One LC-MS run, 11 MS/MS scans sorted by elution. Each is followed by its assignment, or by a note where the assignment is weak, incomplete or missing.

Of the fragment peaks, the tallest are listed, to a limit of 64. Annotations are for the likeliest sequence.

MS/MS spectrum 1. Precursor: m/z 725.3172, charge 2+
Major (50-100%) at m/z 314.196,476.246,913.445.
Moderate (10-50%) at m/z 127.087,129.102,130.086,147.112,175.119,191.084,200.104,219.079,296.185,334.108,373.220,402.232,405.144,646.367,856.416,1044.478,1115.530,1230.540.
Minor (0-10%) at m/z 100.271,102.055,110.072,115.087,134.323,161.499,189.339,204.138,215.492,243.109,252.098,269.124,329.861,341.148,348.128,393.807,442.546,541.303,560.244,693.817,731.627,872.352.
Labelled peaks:
y(1)	175.12
a(2)	191.08
b(2)	219.08
b(3)	334.11
b(4)-CH4SO	341.15
y(3)	373.22
b(4)	405.14
y(5)	541.30
y(10)	856.42
y(11)	913.45
y(12)	1044.48
y(13)	1115.53
y(14)	1230.54
Sequence: M[Oxidation]ADAMGGGGSGPAPTR picked at isotope +1, confident, 99%

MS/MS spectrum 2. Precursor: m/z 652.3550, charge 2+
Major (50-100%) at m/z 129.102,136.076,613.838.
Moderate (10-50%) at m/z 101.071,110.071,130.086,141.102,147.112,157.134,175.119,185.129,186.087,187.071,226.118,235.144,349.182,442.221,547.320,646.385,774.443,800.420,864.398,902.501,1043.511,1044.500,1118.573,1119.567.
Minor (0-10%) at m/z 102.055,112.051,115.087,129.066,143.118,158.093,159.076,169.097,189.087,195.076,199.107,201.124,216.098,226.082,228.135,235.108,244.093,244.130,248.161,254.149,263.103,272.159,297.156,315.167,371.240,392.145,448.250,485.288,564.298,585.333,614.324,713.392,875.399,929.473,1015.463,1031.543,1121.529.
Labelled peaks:
imm Q	101.07
imm E	102.06
a(2)	157.13
y(1)-NH3	158.09
y(1)	175.12
b(2)	185.13
b(3)-H2O	254.15
b(3)	272.16
y(3)	349.18
y(4)	448.25
y(5)	547.32
y(6)	646.39
y(7)	774.44
y(9)	902.50
y(10)	1031.54
y(11)	1118.57
y(11) M+1	1119.57
Sequence: LASEGAQVVVSSR picked at isotope +1, confident, 99%

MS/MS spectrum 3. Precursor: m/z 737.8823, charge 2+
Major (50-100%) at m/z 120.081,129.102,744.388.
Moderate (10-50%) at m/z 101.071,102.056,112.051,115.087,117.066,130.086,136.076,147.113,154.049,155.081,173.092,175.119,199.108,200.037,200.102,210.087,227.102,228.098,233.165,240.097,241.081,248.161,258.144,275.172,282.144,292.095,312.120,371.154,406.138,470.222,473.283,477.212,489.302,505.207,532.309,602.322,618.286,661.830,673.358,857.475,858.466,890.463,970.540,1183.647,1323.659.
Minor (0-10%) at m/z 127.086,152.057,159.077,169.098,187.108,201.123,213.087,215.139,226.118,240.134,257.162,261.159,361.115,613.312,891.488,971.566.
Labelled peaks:
imm Q	101.07
a(1)	117.07
y(1)-H2O	129.10
y(1)-NH3	130.09
y(1)	147.11
b(2)-CH4SO	228.10
y(2)-H2O	257.16
y(2)-NH3	258.14
y(2)	275.17
b(2)	292.10
int. PDSA	371.15
b(4)	406.14
int. PDSAV	470.22
a(5)	477.21
b(5)	505.21
y(5)	532.31
b(6)	618.29
y(7)	744.39
y(8)	857.48
Sequence: [Carbamidomethyl]-SM[Oxidation]GGVLLPDSAVQK, likely, 75%

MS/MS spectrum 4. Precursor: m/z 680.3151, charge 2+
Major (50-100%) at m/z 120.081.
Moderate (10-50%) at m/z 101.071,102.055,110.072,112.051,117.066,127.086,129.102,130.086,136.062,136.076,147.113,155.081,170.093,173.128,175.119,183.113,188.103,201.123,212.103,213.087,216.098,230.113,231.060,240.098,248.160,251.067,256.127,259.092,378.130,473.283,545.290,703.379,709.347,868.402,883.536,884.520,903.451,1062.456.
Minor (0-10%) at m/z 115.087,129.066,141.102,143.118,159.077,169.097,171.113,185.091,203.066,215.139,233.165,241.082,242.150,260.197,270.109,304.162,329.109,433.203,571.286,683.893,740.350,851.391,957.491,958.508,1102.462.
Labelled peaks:
imm Q	101.07
imm F	120.08
y(1)-H2O	129.10
y(1)-NH3	130.09
imm Y	136.08
y(1)	147.11
a(2)	203.07
b(2)	231.06
y(2)	248.16
b(3)	378.13
y(6)	740.35
y(7)-NH3	851.39
y(7)	868.40
Sequence: DDFLQQNSYTK picked at isotope +1, confident, 99%

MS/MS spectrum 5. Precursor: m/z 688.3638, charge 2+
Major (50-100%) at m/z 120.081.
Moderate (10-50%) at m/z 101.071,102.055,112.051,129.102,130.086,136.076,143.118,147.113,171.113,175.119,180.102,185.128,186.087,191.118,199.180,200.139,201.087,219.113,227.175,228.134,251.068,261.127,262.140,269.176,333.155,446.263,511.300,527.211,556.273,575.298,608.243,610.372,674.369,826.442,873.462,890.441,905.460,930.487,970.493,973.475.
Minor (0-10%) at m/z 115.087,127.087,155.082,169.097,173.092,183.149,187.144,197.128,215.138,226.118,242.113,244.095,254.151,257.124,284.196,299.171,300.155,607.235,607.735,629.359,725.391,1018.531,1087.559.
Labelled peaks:
imm Q	101.07
imm E	102.06
imm F	120.08
y(1)-H2O	129.10
y(1)-NH3	130.09
y(1)	147.11
a(2)	191.12
b(2)	219.11
int. GAQ	257.12
y(2)	262.14
int. ANL	299.17
int. VEA	300.16
b(3)	333.16
y(4)	446.26
y(5)	575.30
y(6)	674.37
y(8)	873.46
y(9)	930.49
Sequence: FANLGAQVEAIDK, confident, 99%

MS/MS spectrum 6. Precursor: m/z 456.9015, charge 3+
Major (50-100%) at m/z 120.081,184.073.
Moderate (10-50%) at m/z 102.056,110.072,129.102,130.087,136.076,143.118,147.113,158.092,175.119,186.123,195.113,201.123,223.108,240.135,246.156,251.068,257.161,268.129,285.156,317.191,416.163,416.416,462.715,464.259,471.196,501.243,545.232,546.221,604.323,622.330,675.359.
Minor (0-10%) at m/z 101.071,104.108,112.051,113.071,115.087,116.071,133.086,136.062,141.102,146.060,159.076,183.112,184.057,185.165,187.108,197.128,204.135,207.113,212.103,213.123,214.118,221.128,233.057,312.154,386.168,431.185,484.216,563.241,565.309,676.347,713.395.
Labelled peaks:
imm Q	101.07
imm F	120.08
imm Y	136.08
a(1)	158.09
y(1)	175.12
y(2)	246.16
a(2)	257.16
b(2)-NH3	268.13
b(2)	285.16
y(3)	317.19
y(4)	464.26
b(4)-H2O	545.23
b(4)-NH3	546.22
b(4)	563.24
y(5)	565.31
y(6)-H2O	604.32
y(6)	622.33
y(7)-H2O	675.36
y(7)-NH3	676.35
Sequence: [Carbamidomethyl]-QVYDLAGTFAAR, possible, 55%

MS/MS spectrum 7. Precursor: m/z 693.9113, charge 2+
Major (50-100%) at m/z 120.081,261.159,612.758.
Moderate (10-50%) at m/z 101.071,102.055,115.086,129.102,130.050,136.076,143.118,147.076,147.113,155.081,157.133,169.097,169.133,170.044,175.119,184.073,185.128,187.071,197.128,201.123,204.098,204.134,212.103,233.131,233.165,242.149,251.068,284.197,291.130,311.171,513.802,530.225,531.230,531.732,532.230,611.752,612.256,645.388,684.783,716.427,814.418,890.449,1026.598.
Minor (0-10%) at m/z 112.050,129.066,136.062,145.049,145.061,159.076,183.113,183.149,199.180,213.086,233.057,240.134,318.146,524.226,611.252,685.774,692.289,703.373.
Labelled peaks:
imm F	120.08
y(1)-H2O	129.10
y(1)	147.11
y(2)	204.13
a(2)	233.17
int. VAA	242.15
b(2)	261.16
int. IIG	284.20
int. VPN	311.17
y(11)++	513.80
y(7)	645.39
y(8)	716.43
y(11)	1026.60
Sequence: FLVPNVAAGSIIGK picked at isotope +1, likely, 75%

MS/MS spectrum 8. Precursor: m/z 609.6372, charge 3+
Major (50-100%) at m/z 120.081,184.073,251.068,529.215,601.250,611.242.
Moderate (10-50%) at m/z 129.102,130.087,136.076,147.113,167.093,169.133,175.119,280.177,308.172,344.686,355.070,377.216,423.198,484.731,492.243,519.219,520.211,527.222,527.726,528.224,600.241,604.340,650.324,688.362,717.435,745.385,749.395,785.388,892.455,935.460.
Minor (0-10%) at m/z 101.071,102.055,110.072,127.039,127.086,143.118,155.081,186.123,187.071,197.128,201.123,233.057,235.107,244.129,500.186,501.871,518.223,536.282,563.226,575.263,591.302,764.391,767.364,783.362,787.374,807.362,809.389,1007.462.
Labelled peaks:
imm H	110.07
imm F	120.08
a(1)	167.09
y(1)	175.12
a(2)	280.18
b(2)	308.17
y(6)++	344.69
y(3)	377.22
b(3)	423.20
y(4)	492.24
b(4)	536.28
y(5)	591.30
b(6)	650.32
y(6)	688.36
y(7)	745.39
b(7)	749.40
b(15)-H2O++	767.36
y(8)	892.46
b(9)	935.46
Sequence: [Carbamidomethyl]-HIDIGGVADFGPVDTTR, possible, 40%; else H[Carbamidomethyl]IDIGGVADFGPVDTTR, unlikely, 30%
The peaks do not settle the modification site.

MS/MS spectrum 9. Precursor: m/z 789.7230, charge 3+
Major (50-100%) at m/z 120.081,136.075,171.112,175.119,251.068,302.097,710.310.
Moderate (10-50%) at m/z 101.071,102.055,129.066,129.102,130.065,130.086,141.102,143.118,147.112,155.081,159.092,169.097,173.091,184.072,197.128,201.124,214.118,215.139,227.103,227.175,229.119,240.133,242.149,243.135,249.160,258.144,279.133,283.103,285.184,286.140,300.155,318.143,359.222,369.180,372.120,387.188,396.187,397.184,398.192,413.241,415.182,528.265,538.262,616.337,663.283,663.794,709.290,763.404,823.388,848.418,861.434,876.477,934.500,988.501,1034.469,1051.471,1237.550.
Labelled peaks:
imm Q	101.07
imm E	102.06
imm Y	136.08
a(2)	143.12
imm W	159.09
b(2)	171.11
y(1)	175.12
int. LGD	286.14
b(3)	300.16
y(5)-H2O++	318.14
b(4)	413.24
y(4)	538.26
y(6)	710.31
y(7)	823.39
y(9)-NH3	1034.47
y(9)	1051.47
y(10)	1237.55
Sequence: AVELQPGYVTAWNNLGDAYER picked at isotope +1, probable, 90%

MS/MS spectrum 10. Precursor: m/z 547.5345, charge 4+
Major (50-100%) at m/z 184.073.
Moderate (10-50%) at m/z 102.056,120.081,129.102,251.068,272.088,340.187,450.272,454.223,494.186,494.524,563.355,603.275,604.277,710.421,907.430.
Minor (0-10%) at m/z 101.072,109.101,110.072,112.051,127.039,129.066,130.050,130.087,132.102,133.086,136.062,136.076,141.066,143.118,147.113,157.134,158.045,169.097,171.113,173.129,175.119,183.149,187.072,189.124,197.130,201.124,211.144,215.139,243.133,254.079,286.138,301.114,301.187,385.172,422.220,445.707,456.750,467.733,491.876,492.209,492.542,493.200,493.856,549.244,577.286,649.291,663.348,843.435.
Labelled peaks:
imm E	102.06
imm F	120.08
y(1)-H2O	129.10
y(1)-NH3	130.09
y(1)	147.11
b(2)	187.07
b(3)	286.14
y(3)	301.19
y(8)-CH4SO++	422.22
y(8)-NH3++	445.71
y(8)++	454.22
y(6)	663.35
y(8)-CH4SO	843.44
y(8)	907.43
Sequence: ADVPLELEEIGLPM[Oxidation]NTFGPK picked at isotope +1, possible, 60%

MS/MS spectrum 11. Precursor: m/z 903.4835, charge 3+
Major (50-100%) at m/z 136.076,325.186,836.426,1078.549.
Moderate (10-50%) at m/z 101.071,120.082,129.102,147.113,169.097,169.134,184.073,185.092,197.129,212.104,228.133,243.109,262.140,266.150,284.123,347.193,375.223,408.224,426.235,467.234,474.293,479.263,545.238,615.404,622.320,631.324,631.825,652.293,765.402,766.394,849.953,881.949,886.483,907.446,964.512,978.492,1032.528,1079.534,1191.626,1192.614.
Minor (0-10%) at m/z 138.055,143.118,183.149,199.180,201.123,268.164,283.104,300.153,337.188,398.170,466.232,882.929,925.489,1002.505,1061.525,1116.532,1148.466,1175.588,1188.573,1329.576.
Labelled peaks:
imm Q	101.07
y(1)-H2O	129.10
imm Y	136.08
y(1)	147.11
y(2)	262.14
int. APP	266.15
int. APV	268.16
int. ADL	300.15
int. PVQ	325.19
b(4)	337.19
y(3)	375.22
b(5)	408.22
int. PVQT	426.24
int. PPAAE	466.23
y(4)	474.29
b(6)	479.26
y(6)	765.40
b(10)	907.45
y(8)	964.51
b(11)	978.49
y(9)-NH3	1061.53
y(9)	1078.55
y(10)	1191.63
Sequence: AAPPAAEADLAPVQTLINQAYQVIDK picked at isotope +1, confident, 98%

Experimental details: The material is from Chlorella vulgaris. The study compares protein extraction from the green alga Chlorella vulgaris by classical microwave treatment and by a self-developed spark discharge (plasma), and looks at protein modifications to judge which method is gentler. Proteins were recovered from the supernatant and the pellet, processed either directly after treatment or after 2 h incubation on ice. The sample: material: whole cells; treatment: spark discharge; extract: pellet; time: directly processed. Proteins were proteolysed with trypsin. MS instrument: Q Exactive | fragmentation: HCD.